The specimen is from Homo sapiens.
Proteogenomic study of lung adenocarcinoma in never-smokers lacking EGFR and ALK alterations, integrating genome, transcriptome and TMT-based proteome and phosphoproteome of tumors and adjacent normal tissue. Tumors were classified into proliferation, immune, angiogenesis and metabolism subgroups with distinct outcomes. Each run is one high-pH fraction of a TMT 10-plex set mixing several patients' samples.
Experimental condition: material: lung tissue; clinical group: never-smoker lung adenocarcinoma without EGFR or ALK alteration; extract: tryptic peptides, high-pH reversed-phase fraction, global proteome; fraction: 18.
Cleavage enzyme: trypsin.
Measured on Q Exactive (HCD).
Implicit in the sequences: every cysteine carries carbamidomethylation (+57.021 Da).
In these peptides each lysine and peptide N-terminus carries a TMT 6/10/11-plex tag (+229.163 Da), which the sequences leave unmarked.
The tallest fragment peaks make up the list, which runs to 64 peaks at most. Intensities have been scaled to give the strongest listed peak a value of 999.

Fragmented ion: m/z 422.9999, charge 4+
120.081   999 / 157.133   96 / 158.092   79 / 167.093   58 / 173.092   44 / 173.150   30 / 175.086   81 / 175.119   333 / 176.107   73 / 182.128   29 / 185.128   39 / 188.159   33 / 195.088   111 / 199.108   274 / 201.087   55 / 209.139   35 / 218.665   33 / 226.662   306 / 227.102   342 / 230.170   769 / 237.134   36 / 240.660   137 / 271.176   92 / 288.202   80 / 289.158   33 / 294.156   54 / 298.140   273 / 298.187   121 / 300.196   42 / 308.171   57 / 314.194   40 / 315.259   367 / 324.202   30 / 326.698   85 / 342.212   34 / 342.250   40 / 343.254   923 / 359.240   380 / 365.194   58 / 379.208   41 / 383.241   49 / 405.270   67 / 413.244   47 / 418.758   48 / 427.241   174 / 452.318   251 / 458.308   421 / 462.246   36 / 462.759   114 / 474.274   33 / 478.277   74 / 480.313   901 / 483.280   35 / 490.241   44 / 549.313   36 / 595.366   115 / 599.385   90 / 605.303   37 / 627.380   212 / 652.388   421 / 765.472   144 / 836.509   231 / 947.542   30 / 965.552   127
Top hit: IHFPEALGHVALR, very strong, 99%
PTMs: only the fixed ones
Elemental formula: C76[13C]4H126N21[15N]O18
Theoretical neutral mass: 1687.9725 Da
Mass error: -1.2 ppm
Explained intensity: 90%
Backbone bonds with an ion: 12 of 12
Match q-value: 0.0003
Organism: Homo sapiens
Observed mass: 1687.970 Da
Residues whose order the peaks leave open: none
Matched peaks:
mz,ion
120.08,imm(F)
157.13,internal AL-CO
158.09,y(1)-NH3+
167.09,internal GH-CO
173.09,internal EA-CO
175.12,y(1)+
185.13,internal AL
195.09,internal GH
199.11,internal PE-CO
201.09,internal EA
209.14,internal HV-CO
227.10,internal PE
230.17,intact tag
237.13,internal HV
240.66,b(2)++
271.18,y(2)-NH3+
288.20,y(2)+
294.16,internal GHV
298.14,internal PEA
298.19,y(5)++
308.17,internal LGH
314.19,b(3)++
315.26,a(1)+
326.70,y(6)++
342.21,y(3)-NH3+
343.25,b(1)+
359.24,y(3)+
365.19,internal GHVA
379.21,internal ALGH
383.24,y(7)++
418.76,y(8)++
427.24,b(5)++
452.32,a(2)+
458.31,y(4)+
462.76,b(6)++
474.27,y(9)-H2O++
480.31,b(2)+
483.28,y(9)++
595.37,y(5)+
599.39,a(3)+
605.30,internal PEALGH
627.38,b(3)+
652.39,y(6)+
765.47,y(7)+
836.51,y(8)+
947.54,y(9)-H2O+
965.55,y(9)+